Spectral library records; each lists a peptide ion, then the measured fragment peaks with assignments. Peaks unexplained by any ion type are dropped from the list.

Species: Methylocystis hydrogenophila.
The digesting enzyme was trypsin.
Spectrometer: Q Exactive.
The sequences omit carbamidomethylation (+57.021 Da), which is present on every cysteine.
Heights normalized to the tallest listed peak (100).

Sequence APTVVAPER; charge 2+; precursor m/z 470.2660
	571.3206 (100.0) <y5>
	70.0659 (99.3) <immonium P>
	771.4366 (52.7) <y7>
	472.2513 (50.2) <y4>
	141.1023 (46.8) <a2>
	670.3898 (42.8) <y6>
	434.7481 (40.7) <y8(2+)>
	169.0971 (38.8) <b2>
	72.0815 (33.9) <immonium V>
	175.1192 (33.6) <y1>
	84.0450 (26.0) <immonium E-18>
	173.1286 (26.0) <internal TV-28>
	270.1447 (25.5) <b3>
	401.2153 (22.3) <y3>
	74.0608 (20.2) <immonium T>
	199.1079 (19.8) <internal PT>
	252.1341 (15.0) <b3-18>
	201.1240 (14.9) <internal TV>
	183.1128 (12.9) <internal TV-18>
	171.1129 (12.4) <internal VA>
	102.0555 (12.2) <immonium E>
	369.2127 (11.7) <b4>
	351.2016 (11.3) <b4-18>
	280.1658 (10.3) <internal PTV-18>
	341.2182 (9.3) <a4>
	181.0969 (8.0) <internal PT-18>
	298.1765 (7.6) <internal PTV>
	384.1882 (6.5) <y3-17>
	377.2170 (5.4) <y7-18(2+)>
	112.0872 (5.1) <immonium R-17>
	868.4861 (4.5) <y8>
Confidence: 0.99

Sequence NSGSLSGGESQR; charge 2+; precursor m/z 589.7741
	720.3285 (100.0) <y7>
	633.2962 (54.2) <y6>
	833.4105 (36.4) <y8>
	977.4657 (35.2) <y10>
	202.0822 (33.6) <b2>
	174.0876 (24.0) <a2>
	920.4432 (21.1) <y9>
	346.1362 (12.6) <b4>
	328.1245 (11.9) <b4-18>
	84.0448 (11.5) <immonium E-18>
	259.1057 (8.2) <b3>
	184.0722 (6.5) <b2-18>
	175.1204 (6.4) <y1>
Confidence: 0.99

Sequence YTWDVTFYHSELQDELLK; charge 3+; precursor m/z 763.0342
	159.0917 (100.0) <immonium W>
	237.1233 (99.4) <a2>
	1074.5691 (56.8) <y9>
	918.9529 (56.0) <y15(2+)>
	1011.9942 (52.8) <y16(2+)>
	1211.6272 (48.1) <y10>
	811.9054 (45.6) <y13(2+)>
	265.1180 (42.0) <b2>
	861.4423 (34.7) <y14(2+)>
	606.3188 (26.4) <y10(2+)>
	302.1129 (26.3) <internal WD>
	1374.6874 (26.3) <y11>
	1062.5156 (25.4) <y17(2+)>
	260.1971 (24.0) <y2>
	761.3868 (18.5) <y12(2+)>
	687.8447 (18.2) <y11(2+)>
	403.1615 (17.2) <internal TWD>
	502.3272 (16.9) <y4>
	1521.7391 (16.0) <y12>
	987.5405 (15.1) <y8>
	260.1395 (14.8) <internal TW-28>
	858.4962 (14.1) <y7>
	1003.4854 (12.0) <y16-17(2+)>
	566.2294 (10.5) <b4>
	910.4440 (10.0) <y15-17(2+)>
	803.4033 (9.9) <y13-17(2+)>
	1622.7866 (9.2) <y13>
	247.1075 (9.0) <b2-18>
	316.1510 (8.9) <internal DVT>
	288.1332 (8.7) <internal TW>
	201.1237 (8.7) <internal VT>
	373.2820 (8.2) <y3>
	949.4161 (7.9) <b15-17(2+)>
	909.9522 (7.9) <y15-18(2+)>
	597.3132 (7.8) <y10-18(2+)>
	852.4414 (7.7) <y14-18(2+)>
	617.3491 (7.3) <y5>
	745.4167 (6.4) <y6>
	401.1820 (4.8) <internal WDV>
	1053.5107 (4.7) <y17-18(2+)>
	298.1405 (4.7) <internal DVT-18>
Confidence: 0.99

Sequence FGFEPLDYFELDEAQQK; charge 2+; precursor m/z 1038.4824
	1595.7592 (100.0) <y13>
	352.1654 (49.0) <b3>
	1107.5305 (43.8) <y9>
	718.3359 (41.6) <y6>
	1385.6228 (39.0) <y11>
	1270.5956 (36.8) <y10>
	326.1708 (35.4) <internal PLD>
	960.4615 (33.2) <y8>
	205.0971 (33.0) <b2>
	798.3831 (32.7) <y13(2+)>
	277.1182 (31.9) <internal FE>
	603.3094 (31.7) <y5>
	831.4208 (31.1) <y7>
	481.2081 (27.6) <b4>
	474.2675 (23.9) <y4>
	453.2130 (23.1) <a4>
	183.1492 (19.0) <internal PL-28>
	334.1391 (16.3) <internal GFE>
	1498.7061 (14.1) <y12>
	177.1021 (12.0) <a2>
	765.3439 (10.9) <internal PLDYFE>
	489.2334 (10.5) <internal PLDY>
	211.1440 (10.2) <internal PL>
	275.1709 (10.0) <y2>
	403.2304 (9.0) <y3>
	386.2017 (8.7) <y3-17>
	249.1230 (8.6) <internal FE-28>
	258.1447 (8.2) <y2-17>
	636.3031 (7.7) <internal PLDYF>
	385.2191 (7.6) <y3-18>
	691.3431 (7.4) <b6>
	257.1608 (6.8) <y2-18>
	1578.7405 (6.8) <y13-17>
	806.3730 (6.0) <b7>
	1577.7445 (5.8) <y13-18>
	1724.7942 (5.3) <y14>
	969.4275 (5.2) <b8>
	942.4506 (5.1) <y8-18>
	147.1127 (4.7) <y1>
	701.3134 (4.7) <y6-17>
	578.2606 (4.3) <b5>
	788.3616 (4.2) <b7-18>
	324.1701 (4.1) <a3>
	943.4408 (3.5) <y8-17>
	663.3500 (3.4) <a6>
	455.2154 (3.3) <internal EPLD>
Confidence: 0.99

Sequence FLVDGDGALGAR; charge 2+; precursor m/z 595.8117
	233.1649 (100.0) <a2>
	120.0810 (75.6) <immonium F>
	930.4637 (68.5) <y10>
	261.1597 (64.0) <b2>
	831.3957 (63.1) <y9>
	86.0971 (57.1) <immonium L/I>
	716.3682 (38.6) <y8>
	544.3207 (27.8) <y6>
	175.1190 (11.8) <y1>
	171.1129 (8.6) <internal LG>
	185.1651 (8.1) <internal LV-28>
	659.3464 (6.1) <y7>
	303.1777 (5.9) <y3>
	187.1079 (5.5) <internal VD-28>
	215.1032 (5.1) <internal VD>
	157.1332 (4.8) <internal AL-28>
	416.2596 (4.6) <y4>
	143.1176 (4.0) <internal LG-28>
	1043.5540 (4.0) <y11>
	213.1589 (3.8) <internal LV>
	912.4486 (3.8) <y10-18>
	185.1281 (3.3) <internal AL>
Confidence: 0.99

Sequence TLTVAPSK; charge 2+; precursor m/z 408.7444
	187.1442 (100.0) <a2>
	86.0971 (52.4) <immonium L/I>
	331.1979 (37.1) <y3>
	602.3514 (33.3) <y6>
	215.1392 (21.0) <b2>
	402.2352 (20.1) <y4>
	147.1129 (16.6) <y1>
	129.1023 (10.8) <y1-18>
	72.0815 (10.7) <immonium V>
	74.0608 (10.4) <a1>
	70.0660 (9.6) <immonium P>
	84.0815 (7.4) <immonium K-17>
	501.3021 (7.0) <y5>
	143.1180 (6.2) <internal VA-28>
	201.1231 (6.2) <internal TV>
	173.1285 (5.3) <internal TV-28>
	130.0864 (4.7) <y1-17>
	197.1283 (4.4) <b2-18>
	171.1128 (3.4) <internal VA>
	584.3387 (3.4) <y6-18>
	234.1452 (3.2) <y2>
	313.1867 (3.0) <y3-18>
	384.2249 (2.5) <y4-18>
	349.2164 (2.5) <y7-18(2+)>
	298.1776 (2.5) <b3-18>
Confidence: 0.99